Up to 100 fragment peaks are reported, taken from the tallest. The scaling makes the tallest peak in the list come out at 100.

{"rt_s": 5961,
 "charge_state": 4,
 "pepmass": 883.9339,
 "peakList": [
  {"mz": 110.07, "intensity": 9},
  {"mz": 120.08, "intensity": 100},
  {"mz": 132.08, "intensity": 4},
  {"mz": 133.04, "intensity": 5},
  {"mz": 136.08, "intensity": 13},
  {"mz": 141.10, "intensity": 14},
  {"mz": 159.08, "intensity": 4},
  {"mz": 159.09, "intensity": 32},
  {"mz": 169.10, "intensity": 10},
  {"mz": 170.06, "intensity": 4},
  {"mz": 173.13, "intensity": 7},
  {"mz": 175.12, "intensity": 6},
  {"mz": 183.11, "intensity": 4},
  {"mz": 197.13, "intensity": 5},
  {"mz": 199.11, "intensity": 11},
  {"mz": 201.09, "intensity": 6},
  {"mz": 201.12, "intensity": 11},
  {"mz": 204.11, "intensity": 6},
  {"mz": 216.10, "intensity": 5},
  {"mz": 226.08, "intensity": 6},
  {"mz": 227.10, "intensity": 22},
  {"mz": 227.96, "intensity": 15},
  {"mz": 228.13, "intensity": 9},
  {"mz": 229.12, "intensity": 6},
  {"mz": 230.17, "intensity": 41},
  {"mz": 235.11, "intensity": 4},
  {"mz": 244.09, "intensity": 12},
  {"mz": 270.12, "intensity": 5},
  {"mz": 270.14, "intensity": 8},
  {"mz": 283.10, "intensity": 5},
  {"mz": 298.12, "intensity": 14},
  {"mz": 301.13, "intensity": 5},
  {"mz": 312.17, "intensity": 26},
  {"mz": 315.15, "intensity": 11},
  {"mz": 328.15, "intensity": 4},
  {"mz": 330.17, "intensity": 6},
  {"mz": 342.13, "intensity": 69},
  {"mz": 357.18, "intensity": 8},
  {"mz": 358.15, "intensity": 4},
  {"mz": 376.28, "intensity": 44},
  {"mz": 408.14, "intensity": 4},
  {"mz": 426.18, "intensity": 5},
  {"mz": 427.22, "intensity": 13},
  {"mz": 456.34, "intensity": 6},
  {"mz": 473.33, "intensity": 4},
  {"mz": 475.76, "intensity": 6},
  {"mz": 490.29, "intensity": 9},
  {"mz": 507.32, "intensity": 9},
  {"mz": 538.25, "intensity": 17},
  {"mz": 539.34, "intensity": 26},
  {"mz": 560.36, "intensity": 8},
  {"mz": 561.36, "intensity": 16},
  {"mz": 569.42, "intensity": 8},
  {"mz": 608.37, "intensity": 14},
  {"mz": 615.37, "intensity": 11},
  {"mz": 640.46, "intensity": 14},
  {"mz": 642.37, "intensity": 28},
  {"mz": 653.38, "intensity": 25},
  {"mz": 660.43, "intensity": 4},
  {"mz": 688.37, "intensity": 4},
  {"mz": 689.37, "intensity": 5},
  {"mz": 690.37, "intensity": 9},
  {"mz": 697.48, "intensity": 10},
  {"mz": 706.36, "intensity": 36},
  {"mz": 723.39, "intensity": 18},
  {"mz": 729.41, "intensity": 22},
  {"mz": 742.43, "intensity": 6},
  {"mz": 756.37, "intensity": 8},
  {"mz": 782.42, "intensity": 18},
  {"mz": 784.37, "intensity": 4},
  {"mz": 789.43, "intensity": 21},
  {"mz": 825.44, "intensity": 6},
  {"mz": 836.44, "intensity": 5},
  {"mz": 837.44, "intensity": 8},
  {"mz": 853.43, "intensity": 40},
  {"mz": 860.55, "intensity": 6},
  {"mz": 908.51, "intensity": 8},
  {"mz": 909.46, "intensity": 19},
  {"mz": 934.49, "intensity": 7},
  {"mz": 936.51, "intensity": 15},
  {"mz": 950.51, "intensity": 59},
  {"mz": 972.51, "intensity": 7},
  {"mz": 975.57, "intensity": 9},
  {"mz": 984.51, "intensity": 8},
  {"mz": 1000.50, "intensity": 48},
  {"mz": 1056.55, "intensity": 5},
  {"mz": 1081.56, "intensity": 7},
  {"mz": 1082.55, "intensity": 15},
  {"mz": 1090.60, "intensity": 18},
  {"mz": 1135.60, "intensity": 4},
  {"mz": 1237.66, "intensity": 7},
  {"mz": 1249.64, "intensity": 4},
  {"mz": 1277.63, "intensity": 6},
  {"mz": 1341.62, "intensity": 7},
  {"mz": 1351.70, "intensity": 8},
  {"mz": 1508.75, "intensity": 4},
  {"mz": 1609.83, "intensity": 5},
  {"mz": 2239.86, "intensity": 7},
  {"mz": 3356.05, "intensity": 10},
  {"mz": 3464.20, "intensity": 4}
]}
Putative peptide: (tmt)-M(ox)ITDFFPEDITVEWQWNGQPAENYK(tmt) (0.99)
Molecular formula: C157[13C]8H236N34[15N]2O48S | Precursor error: +0.1 ppm | Matched intensity: 51% | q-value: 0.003 | Precursor neutral mass: 3531.706 Da | Termini: one end was not made by the enzyme
Marked peaks: 120.08 Imm-F | 136.08 Imm-Y | 159.09 Imm-W | 230.17 cleaved tag | 330.17 internal ITD | 342.13 internal PED | 358.15 internal WNG | 376.28 y1 | 475.76 y6^2 | 490.29 b2 | 539.34 y2 | 642.37 b4-CH4SO | 653.38 y3 | 706.36 b4 | 782.42 y4 | 789.43 b5-CH4SO | 825.44 a5 | 836.44 y5-NH3 | 853.43 b5 | 936.51 b6-CH4SO | 950.51 y6 | 972.51 a6 | 1000.50 b6 | 1135.60 y8 | 1249.64 y9 | 1277.63 b9-CH4SO | 1341.62 b9

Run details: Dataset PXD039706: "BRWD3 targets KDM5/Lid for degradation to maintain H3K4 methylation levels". The biological material was derived from Drosophila melanogaster. The sample: material: embryos; time: 18-24 h after egg laying; extract: anti-HA immunoprecipitation; mixed conditions: BRWD3-HA IP and Oregon-R control IP, 3 replicates each. Digest: trypsin. Measured on Orbitrap Fusion (HCD).